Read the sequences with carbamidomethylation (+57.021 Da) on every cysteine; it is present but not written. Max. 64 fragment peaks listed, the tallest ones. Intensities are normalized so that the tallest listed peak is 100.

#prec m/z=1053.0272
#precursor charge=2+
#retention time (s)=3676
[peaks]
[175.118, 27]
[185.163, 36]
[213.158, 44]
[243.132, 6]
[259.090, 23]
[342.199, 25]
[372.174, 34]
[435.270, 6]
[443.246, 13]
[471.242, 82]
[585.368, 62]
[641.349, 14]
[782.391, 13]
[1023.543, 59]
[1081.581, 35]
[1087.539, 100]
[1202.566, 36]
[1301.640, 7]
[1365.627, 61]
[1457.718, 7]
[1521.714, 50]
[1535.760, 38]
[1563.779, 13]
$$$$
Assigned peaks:
y1	175.118
y5	585.368
y9	1087.539
y10	1202.566
y11	1365.627
y13	1521.714
b2	213.158
b3	342.199
b4	471.242
b6	641.349
y9-CH4SO	1023.543
y13-CH4SO	1457.718
a2	185.163
a4	443.246
int IE	243.132
int EE	259.090
int IEE	372.174
Putative peptide: VIEEIGVYDPM(ox)Q(deam)EPSLIR [high]; or VIEEIGVYDP(ox)MQ(deam)EPSLIR [very low]
The fragments leave the site open.
PTMs: oxidation on M11 and deamidation on Q12
Chemical formula: C93H149N21O32S
Mass error: +0.0 ppm
Matched intensity: 86%
Observed mass: 2104.040 Da

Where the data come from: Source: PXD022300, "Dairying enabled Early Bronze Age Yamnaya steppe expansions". Conditions of this sample: organism: Homo sapiens; material: dental calculus (ancient). The proteins underwent trypsin digestion. The instrument in this experiment was Q Exactive HF.